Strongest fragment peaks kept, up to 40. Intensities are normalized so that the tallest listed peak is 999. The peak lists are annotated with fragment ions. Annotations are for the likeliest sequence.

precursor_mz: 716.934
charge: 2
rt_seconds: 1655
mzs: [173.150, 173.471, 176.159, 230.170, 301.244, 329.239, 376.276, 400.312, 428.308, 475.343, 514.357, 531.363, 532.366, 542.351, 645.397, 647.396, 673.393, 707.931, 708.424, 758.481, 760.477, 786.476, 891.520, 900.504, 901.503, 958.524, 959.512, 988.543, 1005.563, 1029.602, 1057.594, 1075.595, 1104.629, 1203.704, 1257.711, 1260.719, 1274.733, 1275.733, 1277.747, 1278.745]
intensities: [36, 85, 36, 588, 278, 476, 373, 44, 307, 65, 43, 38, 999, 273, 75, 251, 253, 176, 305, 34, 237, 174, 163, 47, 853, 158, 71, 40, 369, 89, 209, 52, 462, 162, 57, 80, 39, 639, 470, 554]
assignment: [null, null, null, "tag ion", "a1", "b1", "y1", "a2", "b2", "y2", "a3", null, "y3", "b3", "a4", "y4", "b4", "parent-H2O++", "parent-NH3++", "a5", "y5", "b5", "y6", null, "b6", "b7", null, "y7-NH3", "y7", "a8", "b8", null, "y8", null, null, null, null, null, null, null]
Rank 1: [TMT6plex]-VVNMLDGVK[TMT6plex] (prob. 0.99)
Modifications: a TMT 6/10/11-plex tag on the N-terminus and a TMT 6/10/11-plex tag on K9
Formula: C58[13C]8H115N13[15N]2O17S
Intensity explained: 75%
Bonds covered: 8 of 8
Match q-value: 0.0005
Protein's organism: Chlamydomonas reinhardtii
Order not fixed by the main ion series: none

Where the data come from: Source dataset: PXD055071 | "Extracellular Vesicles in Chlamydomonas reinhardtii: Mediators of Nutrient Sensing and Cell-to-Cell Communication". Biological source: Chlamydomonas reinhardtii. Sample details: material: extracellular vesicles from culture medium. Digestion enzyme: trypsin. The mass spectrometer used was Orbitrap Fusion, with HCD as the fragmentation method.